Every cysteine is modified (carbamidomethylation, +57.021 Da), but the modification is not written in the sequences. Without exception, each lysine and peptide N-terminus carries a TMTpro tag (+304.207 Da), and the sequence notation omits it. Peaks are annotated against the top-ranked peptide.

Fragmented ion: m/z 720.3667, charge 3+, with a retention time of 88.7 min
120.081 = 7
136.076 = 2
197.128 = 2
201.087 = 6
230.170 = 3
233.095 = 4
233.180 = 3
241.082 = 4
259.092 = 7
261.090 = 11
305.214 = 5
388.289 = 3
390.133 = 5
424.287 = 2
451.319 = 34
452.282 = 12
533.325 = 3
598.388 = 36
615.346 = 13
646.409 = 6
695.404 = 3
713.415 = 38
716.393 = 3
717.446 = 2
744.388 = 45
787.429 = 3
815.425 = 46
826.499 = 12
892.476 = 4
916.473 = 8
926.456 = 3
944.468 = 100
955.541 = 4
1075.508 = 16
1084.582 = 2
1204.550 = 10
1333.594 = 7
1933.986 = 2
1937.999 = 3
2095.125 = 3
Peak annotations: [(451.319, "y1 +K"), (598.388, "y2 +F"), (713.415, "y3 +D"), (826.499, "y4 +L"), (955.541, "y5 +E"), (1084.582, "y6 +E"), (452.282, "b1 +F"), (615.346, "b2 +Y"), (744.388, "b3 +E"), (815.425, "b4 +A"), (944.468, "b5 +E"), (1075.508, "b6 +M"), (1204.550, "b7 +E"), (1333.594, "b8 +E"), (695.404, "y3-H2O"), (926.456, "b5-H2O"), (424.287, "a1"), (716.393, "a3"), (787.429, "a4"), (916.473, "a5"), (201.087, "int EA"), (233.095, "int EM-CO"), (241.082, "int EE-H2O"), (259.092, "int EE"), (261.090, "int EM"), (390.133, "int EME"), (120.081, "F immonium"), (136.076, "Y immonium"), (305.214, "cleaved tag")]
Best candidate: FYEAEMEELDFK
Estimated probability: 99%
Runners-up: -
Modifications: only the fixed ones
Formula: C87[13C]14H149N15[15N]4O30S
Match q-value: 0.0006
Neutral mass: 2158.078 Da

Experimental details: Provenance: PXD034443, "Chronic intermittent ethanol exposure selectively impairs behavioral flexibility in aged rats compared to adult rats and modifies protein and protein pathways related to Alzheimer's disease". Organism of origin: Rattus norvegicus. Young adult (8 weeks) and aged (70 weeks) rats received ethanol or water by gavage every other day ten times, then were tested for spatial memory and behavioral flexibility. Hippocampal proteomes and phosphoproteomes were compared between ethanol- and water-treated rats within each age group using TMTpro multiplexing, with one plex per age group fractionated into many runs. The sample: material: hippocampus; time: aged (70 weeks old at start); tmt mix: ethanol gavage and water gavage rats; fraction: 19. Protease: trypsin. The experiment used Q Exactive HF as its mass spectrometer.